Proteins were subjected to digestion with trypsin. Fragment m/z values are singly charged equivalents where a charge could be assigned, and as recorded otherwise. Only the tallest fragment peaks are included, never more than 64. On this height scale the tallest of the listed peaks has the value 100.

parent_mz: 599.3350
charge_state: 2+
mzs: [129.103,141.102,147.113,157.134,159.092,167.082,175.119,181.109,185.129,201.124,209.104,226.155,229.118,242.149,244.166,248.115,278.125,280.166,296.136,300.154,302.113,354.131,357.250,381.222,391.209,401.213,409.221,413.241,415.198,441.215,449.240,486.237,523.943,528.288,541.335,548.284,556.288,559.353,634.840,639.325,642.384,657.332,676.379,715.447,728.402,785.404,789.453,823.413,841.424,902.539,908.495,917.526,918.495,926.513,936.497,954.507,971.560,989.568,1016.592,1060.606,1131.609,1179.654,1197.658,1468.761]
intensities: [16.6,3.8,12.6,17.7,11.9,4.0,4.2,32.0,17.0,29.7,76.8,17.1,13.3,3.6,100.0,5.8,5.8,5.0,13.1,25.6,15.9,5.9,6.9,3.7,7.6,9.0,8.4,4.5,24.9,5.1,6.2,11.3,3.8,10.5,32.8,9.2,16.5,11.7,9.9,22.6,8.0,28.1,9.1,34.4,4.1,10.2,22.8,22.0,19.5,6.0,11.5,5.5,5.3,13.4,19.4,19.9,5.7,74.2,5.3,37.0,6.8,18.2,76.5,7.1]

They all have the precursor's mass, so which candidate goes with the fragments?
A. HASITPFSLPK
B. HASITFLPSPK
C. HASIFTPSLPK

HASIFTPSLPK, listed as C. Per candidate, the matched b and y ions number 12 for A, 12 for B and 16 for C.

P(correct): 0.99
Peak identities:
* 244.166 = y2
* 209.104 = b2
* 1197.658 = precursor
* 989.568 = y9
* 1060.606 = y10
* 541.335 = y5
* 181.109 = a2
* 201.124 = int SI
* 657.332 = b6
* 789.453 = y7
* 639.325 = b6-H2O
* 823.413 = b8-H2O
* 954.507 = b9
* 841.424 = b8
* 936.497 = b9-H2O
* 226.155 = y2-H2O
* 129.103 = y1-H2O
* 556.288 = b5
* 926.513 = a9
* 296.136 = b3
* 147.113 = y1
* 409.221 = b4
* 642.384 = y6
* 391.209 = b4-H2O
* 357.250 = y3
* 449.240 = int SIFT
* 902.539 = y8
* 278.125 = b3-H2O
* 971.560 = y9-H2O
* 381.222 = a4